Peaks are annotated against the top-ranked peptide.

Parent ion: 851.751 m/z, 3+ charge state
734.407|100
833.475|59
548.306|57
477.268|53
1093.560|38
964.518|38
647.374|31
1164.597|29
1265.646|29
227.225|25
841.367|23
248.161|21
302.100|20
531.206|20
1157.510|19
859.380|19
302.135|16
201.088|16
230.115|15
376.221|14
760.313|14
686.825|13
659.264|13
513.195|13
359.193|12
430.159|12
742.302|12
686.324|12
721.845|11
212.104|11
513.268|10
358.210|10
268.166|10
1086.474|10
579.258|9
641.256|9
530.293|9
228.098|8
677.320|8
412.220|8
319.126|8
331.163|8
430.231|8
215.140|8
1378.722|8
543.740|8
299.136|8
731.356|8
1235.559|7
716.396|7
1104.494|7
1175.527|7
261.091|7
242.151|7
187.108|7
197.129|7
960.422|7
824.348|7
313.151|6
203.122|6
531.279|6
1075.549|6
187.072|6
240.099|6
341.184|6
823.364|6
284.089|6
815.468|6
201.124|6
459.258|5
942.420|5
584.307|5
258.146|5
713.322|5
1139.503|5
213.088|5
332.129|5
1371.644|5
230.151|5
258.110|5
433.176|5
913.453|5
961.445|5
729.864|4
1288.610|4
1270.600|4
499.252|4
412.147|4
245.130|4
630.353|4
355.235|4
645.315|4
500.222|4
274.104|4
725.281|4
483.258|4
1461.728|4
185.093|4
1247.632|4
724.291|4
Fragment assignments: 248.161 is y2, 376.221 is y3, 477.268 is y4, 548.306 is y5, 647.374 is y6, 734.407 is y7, 833.475 is y8, 964.518 is y9, 1093.560 is y10, 1164.597 is y11, 1265.646 is y12, 1378.722 is y13, 302.100 is b3, 430.159 is b4, 531.206 is b5, 659.264 is b6, 760.313 is b7, 859.380 is b8, 960.422 is b9, 1104.494 is b11, 1175.527 is b12, 1288.610 is b13, 230.151 is y2-H2O, 358.210 is y3-H2O, 359.193 is y3-NH3, 459.258 is y4-H2O, 530.293 is y5-H2O, 531.279 is y5-NH3, 630.353 is y6-NH3, 716.396 is y7-H2O, 815.468 is y8-H2O, 1075.549 is y10-H2O, 1247.632 is y12-H2O, 284.089 is b3-H2O, 412.147 is b4-H2O, 513.195 is b5-H2O, 641.256 is b6-H2O, 742.302 is b7-H2O, 841.367 is b8-H2O, 942.420 is b9-H2O, 1086.474 is b11-H2O, 1157.510 is b12-H2O, 1270.600 is b13-H2O, 1371.644 is b14-H2O, 274.104 is a3, 187.072 is internal-GE, 187.108 is internal-VS, 197.129 is internal-LT-H2O, 201.088 is internal-AE, 201.124 is internal-TV, 212.104 is internal-QT-H2O, 215.140 is internal-LT, 230.115 is internal-QT, 240.099 is internal-EQ-H2O, 258.110 is internal-EQ, 258.146 is internal-VTG, 261.091 is internal-EM, 302.135 is internal-TAE, 313.151 is internal-TQT-H2O, 331.163 is internal-TQT, 332.129 is internal-AEM, 430.231 is internal-TQTV, 433.176 is internal-TAEM
Putative peptide: DGEQTQTVTGSALTAEMVSVATQTK
Estimated confidence: 0.99
Modifications: none
Formula: C104H177N29O43S
Theoretical neutral mass: 2552.2276 Da
Matched intensity: 78%
Bond coverage: 20 of 24
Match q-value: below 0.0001
Protein match: RNA helicase Mov10l1 isoform X1 (mov10l1, A0AC58H5V4)
Protein positions: 629-653
Organism: Danio rerio

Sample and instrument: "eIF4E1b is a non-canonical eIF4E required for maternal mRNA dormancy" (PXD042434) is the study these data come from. Sample organism: Danio rerio. The protease here was trypsin. These are HCD spectra.